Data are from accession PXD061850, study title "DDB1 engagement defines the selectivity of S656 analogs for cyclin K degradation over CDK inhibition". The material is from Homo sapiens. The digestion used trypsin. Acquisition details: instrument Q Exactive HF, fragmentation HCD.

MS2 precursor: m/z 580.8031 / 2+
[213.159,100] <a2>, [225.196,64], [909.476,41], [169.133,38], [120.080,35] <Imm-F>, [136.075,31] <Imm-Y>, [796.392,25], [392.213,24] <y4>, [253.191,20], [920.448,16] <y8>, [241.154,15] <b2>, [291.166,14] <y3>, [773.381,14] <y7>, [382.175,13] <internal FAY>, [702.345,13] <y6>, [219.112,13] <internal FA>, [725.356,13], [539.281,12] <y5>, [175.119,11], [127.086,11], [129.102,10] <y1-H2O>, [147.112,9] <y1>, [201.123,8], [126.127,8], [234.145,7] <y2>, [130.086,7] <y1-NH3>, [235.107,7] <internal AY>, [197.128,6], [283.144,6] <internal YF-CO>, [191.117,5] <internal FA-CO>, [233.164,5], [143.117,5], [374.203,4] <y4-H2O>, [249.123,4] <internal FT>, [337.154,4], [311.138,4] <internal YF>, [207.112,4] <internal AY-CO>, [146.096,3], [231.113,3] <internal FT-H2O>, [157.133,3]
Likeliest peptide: [+26.0157]-TIFAYFTGSK - 85%
Mods: an acetaldehyde adduct on the N-terminus; Precursor error: +0.2 ppm; Explained intensity: 58%; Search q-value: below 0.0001; Order not shown by the fragments: T1-I2